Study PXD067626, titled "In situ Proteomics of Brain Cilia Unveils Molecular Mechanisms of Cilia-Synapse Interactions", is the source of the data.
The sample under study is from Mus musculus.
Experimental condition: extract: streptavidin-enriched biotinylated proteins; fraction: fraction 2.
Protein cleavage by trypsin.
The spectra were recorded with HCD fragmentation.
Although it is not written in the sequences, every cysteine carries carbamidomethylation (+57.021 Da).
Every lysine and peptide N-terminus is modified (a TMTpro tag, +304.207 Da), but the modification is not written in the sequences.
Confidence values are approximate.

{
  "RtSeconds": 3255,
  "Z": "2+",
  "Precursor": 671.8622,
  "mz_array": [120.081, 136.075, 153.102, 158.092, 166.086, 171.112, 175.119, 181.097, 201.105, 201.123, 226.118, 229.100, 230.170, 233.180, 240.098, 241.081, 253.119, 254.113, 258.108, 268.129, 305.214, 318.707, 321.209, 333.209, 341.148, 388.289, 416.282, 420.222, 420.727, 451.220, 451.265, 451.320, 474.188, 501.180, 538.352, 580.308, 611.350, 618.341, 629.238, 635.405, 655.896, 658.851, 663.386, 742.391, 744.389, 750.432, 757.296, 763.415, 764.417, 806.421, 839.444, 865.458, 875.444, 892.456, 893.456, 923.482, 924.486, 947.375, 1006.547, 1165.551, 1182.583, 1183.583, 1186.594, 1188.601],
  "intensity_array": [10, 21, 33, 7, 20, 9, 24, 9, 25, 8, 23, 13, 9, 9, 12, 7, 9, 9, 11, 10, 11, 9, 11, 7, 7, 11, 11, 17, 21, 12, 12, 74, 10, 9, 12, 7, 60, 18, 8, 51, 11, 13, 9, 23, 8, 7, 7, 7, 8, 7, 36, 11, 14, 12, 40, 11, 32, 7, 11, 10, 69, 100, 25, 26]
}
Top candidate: DLTEELYR
Probability correct: 0.90
Mods: only the fixed ones
Formula: C53[13C]7H96N12[15N]2O20
Error: -0.2 ppm
Matched intensity: 10%
Cleavages seen: 4 of 7
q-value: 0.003
Neutral mass: 1341.710 Da
Peaks accounted for: y1 at 175.12, y3 at 451.27, y4 at 580.31, y7 at 923.48, b4 at 763.42, b5 at 892.46, y1-NH3 at 158.09, imm. Y at 136.08, intact tag at 305.21